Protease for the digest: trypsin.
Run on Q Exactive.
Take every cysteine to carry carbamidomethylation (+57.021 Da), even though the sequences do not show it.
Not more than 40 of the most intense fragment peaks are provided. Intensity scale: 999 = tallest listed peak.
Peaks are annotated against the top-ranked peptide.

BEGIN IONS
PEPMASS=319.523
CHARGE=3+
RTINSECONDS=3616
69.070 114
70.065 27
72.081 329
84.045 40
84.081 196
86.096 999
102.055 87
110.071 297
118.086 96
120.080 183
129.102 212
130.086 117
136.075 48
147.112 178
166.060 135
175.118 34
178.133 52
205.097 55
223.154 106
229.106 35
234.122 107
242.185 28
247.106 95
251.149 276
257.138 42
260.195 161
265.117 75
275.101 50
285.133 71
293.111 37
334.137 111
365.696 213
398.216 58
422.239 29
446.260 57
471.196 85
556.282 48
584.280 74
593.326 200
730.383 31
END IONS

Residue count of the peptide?
Its length is 8 residues.

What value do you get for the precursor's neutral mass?
With 1.00728 as the proton mass, (m/z − 1.00728) × 3 = 955.547 Da.

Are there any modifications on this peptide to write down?
None.

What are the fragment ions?
84.045 [imm E-H2O], 84.081 [imm K-NH3], 86.096 [imm L/I], 102.055 [imm E], 110.071 [imm H], 120.080 [imm F], 129.102 [y1-H2O], 130.086 [y1-NH3], 147.112 [y1], 205.097 [int FG], 223.154 [int LH-CO], 242.185 [y2-H2O], 251.149 [int LH], 257.138 [int HF-CO], 260.195 [y2], 285.133 [int HF], 334.137 [int FGE], 365.696 [y6²⁺], 398.216 [int LHF], 422.239 [y7²⁺], 446.260 [y4], 471.196 [int HFGE], 593.326 [y5], 730.383 [y6]

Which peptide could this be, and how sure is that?
1. ILHFGELK (very strong)